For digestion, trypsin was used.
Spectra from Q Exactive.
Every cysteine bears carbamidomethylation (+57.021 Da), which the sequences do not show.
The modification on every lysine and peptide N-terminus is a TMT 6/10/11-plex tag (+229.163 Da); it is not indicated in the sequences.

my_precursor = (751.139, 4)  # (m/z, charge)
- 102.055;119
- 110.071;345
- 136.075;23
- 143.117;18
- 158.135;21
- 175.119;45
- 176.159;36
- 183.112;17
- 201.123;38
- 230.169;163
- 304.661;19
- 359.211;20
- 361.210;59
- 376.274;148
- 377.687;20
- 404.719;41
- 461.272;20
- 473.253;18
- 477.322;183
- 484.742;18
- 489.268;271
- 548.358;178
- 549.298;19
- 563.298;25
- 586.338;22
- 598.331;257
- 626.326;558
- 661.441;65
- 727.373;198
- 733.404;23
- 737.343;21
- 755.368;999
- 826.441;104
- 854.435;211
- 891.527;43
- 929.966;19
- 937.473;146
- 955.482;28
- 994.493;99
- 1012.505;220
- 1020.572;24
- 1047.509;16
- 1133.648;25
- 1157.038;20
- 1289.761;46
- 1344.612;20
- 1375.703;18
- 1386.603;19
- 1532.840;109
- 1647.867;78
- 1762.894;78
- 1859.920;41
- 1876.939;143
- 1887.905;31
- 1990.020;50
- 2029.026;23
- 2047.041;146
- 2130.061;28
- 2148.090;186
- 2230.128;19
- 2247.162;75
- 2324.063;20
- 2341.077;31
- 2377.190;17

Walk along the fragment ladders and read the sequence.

The precursor appears at m/z 751.139 with charge 4+; its neutral mass is 3000.527 Da.

y ladder (C-terminus first), start = water + proton (19.018):
y1 376.274: +357.256 = K(+229.16)
y2 477.322: +101.048 = T
y3 548.358: +71.036 = A
y4 661.441: +113.083 = L/I
y6 891.527: +230.086 = a gap, perhaps E + T
y7 1020.572: +129.045 = E
y8 1133.648: +113.076 = L/I
y9 1289.761: +156.113 = R
y11 1532.840: +243.079 = a gap, perhaps D + Q, or E + N
y12 1647.867: +115.027 = D
y13 1762.894: +115.027 = D
y14 1876.939: +114.045 = N
y15 1990.020: +113.081 = L/I
y16 2047.041: +57.021 = G
y17 2148.090: +101.049 = T
y18 2247.162: +99.072 = V
How far from the last y ion to MH+? 754.37 = residues left unassigned

b-ion ladder, read starting at the N-terminus, from a single proton (1.007):
b1 361.210: +360.203 = M with the terminal +229.16
b2 489.268: +128.058 = Q
b3 626.326: +137.058 = H
b4 755.368: +129.042 = E
b5 854.435: +99.067 = V
b6 955.482: +101.047 = T
b7 1012.505: +57.023 = G
b? 2341.077: +1328.572 = residues left unassigned

From these steps alone: MQHEVTGLNDD(243.079 Da)RLE(230.086 Da)LATK. Leu and Ile weigh the same, so both are written L.

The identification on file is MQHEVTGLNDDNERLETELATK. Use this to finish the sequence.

- NE: calculated 243.086, observed 243.079
- TE: calculated 230.090, observed 230.086
Calculated mass 3000.523 Da; observed 3000.527 Da.

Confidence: 0.99
Assigned peaks: 102.055 immonium E, 110.071 immonium H, 183.112 int VT-H2O, 201.123 int VT, 230.169 intact tag, 304.661 b3-H2O++, 361.210 b1+, 376.274 y1+, 461.272 a2+, 477.322 y2+, 489.268 b2+, 548.358 y3+, 563.298 b8++, 598.331 a3+, 626.326 b3+, 661.441 y4+, 727.373 a4+, 755.368 b4+, 826.441 a5+, 854.435 b5+, 891.527 y6+, 929.966 y14-H2O++, 937.473 b6-H2O+, 955.482 b6+, 994.493 b7-H2O+, 1012.505 b7+, 1020.572 y7+, 1133.648 y8+, 1289.761 y9+, 1532.840 y11+, 1647.867 y12+, 1762.894 y13+, 1859.920 y14-NH3+, 1876.939 y14+, 1990.020 y15+, 2029.026 y16-H2O+, 2047.041 y16+, 2130.061 y17-H2O+, 2148.090 y17+, 2230.128 y18-NH3+, 2247.162 y18+, 2324.063 b18-NH3+, 2341.077 b18+